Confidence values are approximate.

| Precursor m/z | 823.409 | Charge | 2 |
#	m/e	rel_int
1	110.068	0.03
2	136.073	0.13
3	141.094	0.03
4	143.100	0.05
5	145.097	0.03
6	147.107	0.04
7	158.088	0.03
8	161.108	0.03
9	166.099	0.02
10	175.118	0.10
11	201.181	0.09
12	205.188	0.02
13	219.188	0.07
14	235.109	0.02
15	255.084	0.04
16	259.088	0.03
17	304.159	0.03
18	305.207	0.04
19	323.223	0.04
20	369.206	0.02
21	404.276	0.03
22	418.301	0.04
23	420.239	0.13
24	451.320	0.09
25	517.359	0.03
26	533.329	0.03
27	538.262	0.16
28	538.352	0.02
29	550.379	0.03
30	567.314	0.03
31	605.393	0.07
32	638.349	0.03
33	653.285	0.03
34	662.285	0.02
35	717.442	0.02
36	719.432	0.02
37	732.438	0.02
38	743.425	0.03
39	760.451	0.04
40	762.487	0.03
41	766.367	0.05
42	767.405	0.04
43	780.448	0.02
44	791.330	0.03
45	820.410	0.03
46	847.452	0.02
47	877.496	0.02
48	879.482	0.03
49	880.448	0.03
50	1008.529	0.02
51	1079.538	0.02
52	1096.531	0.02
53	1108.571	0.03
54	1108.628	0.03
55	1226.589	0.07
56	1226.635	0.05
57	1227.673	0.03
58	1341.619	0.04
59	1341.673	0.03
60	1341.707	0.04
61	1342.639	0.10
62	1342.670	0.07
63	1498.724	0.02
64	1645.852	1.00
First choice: [iTRAQ8plex]-DFAEILDAYER - confident
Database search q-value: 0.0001; Neutral mass: 1644.803 Da; Stretches of unproven order: E4-I5, A8-Y9
Assigned peaks: {"imm Y": 136.073, "y1": 175.118, "y2": 304.159, "b1": 420.239, "y4": 538.262, "b2": 567.314, "b3": 638.349, "y5": 653.285, "y6": 766.367, "y9": 1079.538, "b7": 1108.571, "y10": 1226.589, "b9": 1342.670}

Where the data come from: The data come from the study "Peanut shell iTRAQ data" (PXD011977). Species sampled: Arachis hypogaea. Sample conditions: run type: fraction series; material: shell; extract: high-pH reversed-phase peptide fraction; itraq channels: mixed treatment conditions. Cleavage enzyme: trypsin. Note that the instrument was TripleTOF 5600.